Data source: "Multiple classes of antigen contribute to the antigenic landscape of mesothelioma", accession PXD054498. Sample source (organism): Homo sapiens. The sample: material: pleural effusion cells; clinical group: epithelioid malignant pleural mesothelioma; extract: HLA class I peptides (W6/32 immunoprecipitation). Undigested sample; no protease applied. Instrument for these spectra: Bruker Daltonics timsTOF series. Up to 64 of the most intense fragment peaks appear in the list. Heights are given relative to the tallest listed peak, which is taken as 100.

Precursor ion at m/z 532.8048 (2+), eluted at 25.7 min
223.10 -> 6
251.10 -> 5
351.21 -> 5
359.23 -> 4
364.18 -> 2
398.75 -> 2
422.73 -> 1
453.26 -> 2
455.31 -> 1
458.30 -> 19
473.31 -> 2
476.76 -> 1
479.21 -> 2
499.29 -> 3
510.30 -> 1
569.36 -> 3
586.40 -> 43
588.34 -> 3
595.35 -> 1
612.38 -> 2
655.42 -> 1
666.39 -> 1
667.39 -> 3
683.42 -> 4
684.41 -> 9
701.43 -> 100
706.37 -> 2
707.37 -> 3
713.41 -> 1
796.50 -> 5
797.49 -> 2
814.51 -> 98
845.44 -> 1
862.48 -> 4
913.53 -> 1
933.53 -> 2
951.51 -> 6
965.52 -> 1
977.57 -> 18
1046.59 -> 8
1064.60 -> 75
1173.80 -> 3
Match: SYLDKVRAL (99%)
PTMs: none; Theoretical neutral mass: 1063.6026 Da; Precursor error: -7.1 ppm; Explained intensity: 91%; Precursor neutral mass: 1063.595 Da; Stretches of unproven order: none
Peaks accounted for:
223.10 -> 6 a2
251.10 -> 5 b2
351.21 -> 5 y6++
359.23 -> 4 y3
364.18 -> 2 b3
398.75 -> 2 y7-H2O++
422.73 -> 1 b7-H2O++
453.26 -> 2 ?
455.31 -> 1 int KVRA
458.30 -> 19 y4
473.31 -> 2 ?
476.76 -> 1 ?
479.21 -> 2 b4
499.29 -> 3 int DKVR
510.30 -> 1 ?
569.36 -> 3 y5-NH3
586.40 -> 43 y5
588.34 -> 3 ?
595.35 -> 1 ?
612.38 -> 2 ?
655.42 -> 1 ?
666.39 -> 1 ?
667.39 -> 3 ?
683.42 -> 4 y6-H2O
684.41 -> 9 y6-NH3
701.43 -> 100 y6
706.37 -> 2 b6
707.37 -> 3 ?
713.41 -> 1 ?
796.50 -> 5 y7-H2O
797.49 -> 2 y7-NH3
814.51 -> 98 y7
845.44 -> 1 b7-NH3
862.48 -> 4 b7
913.53 -> 1 ?
933.53 -> 2 b8
951.51 -> 6 ?
965.52 -> 1 ?
977.57 -> 18 y8
1046.59 -> 8 ?
1064.60 -> 75 prec
1173.80 -> 3 ?